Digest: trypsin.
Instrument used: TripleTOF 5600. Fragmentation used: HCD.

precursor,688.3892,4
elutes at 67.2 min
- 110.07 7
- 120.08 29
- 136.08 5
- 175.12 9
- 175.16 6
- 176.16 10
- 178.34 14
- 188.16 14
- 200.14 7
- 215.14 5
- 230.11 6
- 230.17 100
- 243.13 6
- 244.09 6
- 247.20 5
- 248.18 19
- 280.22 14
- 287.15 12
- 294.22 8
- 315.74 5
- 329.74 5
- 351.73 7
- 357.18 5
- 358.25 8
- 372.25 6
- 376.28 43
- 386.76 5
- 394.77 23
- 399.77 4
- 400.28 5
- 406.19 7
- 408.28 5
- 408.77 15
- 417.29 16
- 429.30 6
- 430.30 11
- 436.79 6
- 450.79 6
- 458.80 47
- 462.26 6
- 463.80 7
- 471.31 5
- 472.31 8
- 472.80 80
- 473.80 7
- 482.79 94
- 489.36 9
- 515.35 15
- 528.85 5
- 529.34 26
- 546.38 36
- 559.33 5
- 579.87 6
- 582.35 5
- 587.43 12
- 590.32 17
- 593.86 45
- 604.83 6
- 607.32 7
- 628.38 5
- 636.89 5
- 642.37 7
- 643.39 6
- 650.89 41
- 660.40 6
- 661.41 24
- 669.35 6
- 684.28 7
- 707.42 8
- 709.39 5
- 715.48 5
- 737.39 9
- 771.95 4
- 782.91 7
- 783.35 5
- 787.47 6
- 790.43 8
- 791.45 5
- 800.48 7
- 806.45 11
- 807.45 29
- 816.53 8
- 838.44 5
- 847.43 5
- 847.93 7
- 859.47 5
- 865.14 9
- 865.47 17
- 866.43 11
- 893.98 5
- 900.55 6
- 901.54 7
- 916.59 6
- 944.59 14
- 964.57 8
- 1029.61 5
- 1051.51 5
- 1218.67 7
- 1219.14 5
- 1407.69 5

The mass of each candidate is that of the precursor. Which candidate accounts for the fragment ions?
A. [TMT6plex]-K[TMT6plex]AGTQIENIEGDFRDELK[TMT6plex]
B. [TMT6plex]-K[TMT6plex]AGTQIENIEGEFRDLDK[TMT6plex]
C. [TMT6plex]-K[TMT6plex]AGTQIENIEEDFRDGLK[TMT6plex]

Candidate C. b and y ions with a match: 20 for A, 19 for B and 24 for C.

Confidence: confident, 99%
Labelled peaks: 120.08: Imm-F; 215.14: IE-CO internal; 230.11: TQ internal; 230.17: whole tag; 243.13: IE internal; 244.09: EN internal; 294.22: b1²⁺; 329.74: b2²⁺; 357.18: IEN internal; 358.25: b3²⁺; 376.28: y1; 399.77: b4-H2O²⁺; 408.77: b4²⁺; 463.80: b5-H2O²⁺; 472.80: b5²⁺; 482.79: y6²⁺; 489.36: y2; 529.34: b6²⁺; 546.38: y3; 587.43: b1; 593.86: b7²⁺; 604.83: y8²⁺; 642.37: b8-NH3²⁺; 650.89: b8²⁺; 661.41: y4; 669.35: y9²⁺; 707.42: b9²⁺; 715.48: b3; 771.95: b10²⁺; 782.91: y11²⁺; 800.48: y5-NH3; 838.44: y12-H2O²⁺; 847.43: y12²⁺; 847.93: y12²⁺ M+1; 893.98: b12²⁺; 944.59: b5; 964.57: y6